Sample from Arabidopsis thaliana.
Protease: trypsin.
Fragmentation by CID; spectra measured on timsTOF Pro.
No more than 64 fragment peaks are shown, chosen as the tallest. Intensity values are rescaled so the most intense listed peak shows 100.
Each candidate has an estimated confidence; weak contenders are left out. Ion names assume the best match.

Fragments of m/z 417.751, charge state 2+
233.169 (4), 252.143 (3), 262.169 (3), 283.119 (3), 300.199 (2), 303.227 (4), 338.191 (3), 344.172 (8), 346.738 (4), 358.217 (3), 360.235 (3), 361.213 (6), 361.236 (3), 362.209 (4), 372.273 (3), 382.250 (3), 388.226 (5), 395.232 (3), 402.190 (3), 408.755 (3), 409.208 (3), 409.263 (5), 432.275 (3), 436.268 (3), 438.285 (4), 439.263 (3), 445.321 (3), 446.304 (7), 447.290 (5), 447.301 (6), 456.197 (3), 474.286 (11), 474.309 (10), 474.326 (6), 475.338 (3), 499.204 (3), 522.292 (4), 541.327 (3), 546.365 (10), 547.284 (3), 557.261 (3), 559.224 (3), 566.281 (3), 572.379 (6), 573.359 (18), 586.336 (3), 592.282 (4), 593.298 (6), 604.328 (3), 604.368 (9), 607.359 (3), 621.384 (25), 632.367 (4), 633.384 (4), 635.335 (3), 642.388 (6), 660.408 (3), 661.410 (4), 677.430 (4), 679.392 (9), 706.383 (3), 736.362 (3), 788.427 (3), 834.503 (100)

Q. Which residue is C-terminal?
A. R, that is, arginine.

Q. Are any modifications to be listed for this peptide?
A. No.

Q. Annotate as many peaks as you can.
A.
361.213 y_3
474.309 y_4
621.384 y_5
474.286 b_4
573.359 b_5
344.172 b_3-NH3
642.388 b_6-H2O
408.755 parent-H2O²⁺
834.503 parent

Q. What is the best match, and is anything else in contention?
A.
* GRFIVSR: probable, 90%

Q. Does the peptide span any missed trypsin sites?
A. The enzyme failed to cut after R2, giving a count of 1.